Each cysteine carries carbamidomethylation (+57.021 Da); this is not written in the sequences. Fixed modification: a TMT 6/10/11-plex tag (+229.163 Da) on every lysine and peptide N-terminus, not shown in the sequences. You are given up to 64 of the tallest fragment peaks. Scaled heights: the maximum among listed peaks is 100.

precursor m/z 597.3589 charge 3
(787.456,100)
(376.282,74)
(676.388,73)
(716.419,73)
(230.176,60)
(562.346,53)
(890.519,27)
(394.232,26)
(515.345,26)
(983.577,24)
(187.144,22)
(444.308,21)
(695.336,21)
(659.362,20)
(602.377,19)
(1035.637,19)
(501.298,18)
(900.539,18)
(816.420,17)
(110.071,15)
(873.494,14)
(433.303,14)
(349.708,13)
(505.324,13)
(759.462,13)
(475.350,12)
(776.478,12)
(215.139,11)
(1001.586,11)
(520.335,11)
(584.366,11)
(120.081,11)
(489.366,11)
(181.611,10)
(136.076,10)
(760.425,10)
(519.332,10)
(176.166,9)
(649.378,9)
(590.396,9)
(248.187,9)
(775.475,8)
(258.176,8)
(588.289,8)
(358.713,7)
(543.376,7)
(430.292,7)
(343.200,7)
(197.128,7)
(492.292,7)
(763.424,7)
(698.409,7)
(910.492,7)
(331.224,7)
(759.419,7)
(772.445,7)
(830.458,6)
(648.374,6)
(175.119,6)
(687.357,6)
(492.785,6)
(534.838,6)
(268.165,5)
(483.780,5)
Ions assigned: 187.144 = int IT-CO; 197.128 = int IT-H2O; 215.139 = int IT; 331.224 = b1; 376.282 = y1; 444.308 = b2; 505.324 = y2; 515.345 = b3; 562.346 = y3; 584.366 = b4-H2O; 602.377 = b4; 659.362 = y4-NH3; 676.388 = y4; 698.409 = b5-H2O; 716.419 = b5; 759.462 = a6; 772.445 = y5-NH3; 787.456 = b6; 873.494 = y6-NH3; 890.519 = y6; 900.539 = b7; 983.577 = b8-H2O; 1001.586 = b8
Assignment: TIASNAITINGEK
Estimated confidence: almost certain
Chemical formula: C72[13C]8H138N18[15N]2O25; Theoretical neutral mass: 1789.0351 Da; Precursor error: +11.0 ppm; Share of listed intensity explained: 58%; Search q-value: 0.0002; From protein: Tyrosine--tRNA ligase (tyrS, P0AGK0); Location: 378-390; Protein's organism: Escherichia coli; Measured neutral mass: 1789.055 Da; Order not fixed by the main ion series: none

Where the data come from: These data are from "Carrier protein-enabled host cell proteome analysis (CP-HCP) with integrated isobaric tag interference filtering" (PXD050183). The analysed material came from Escherichia coli. The sample: strain: DH5-alpha; material: cell lysate digest; medium: LB broth. Cleavage enzyme: trypsin. Data were collected with HCD fragmentation on Orbitrap Fusion.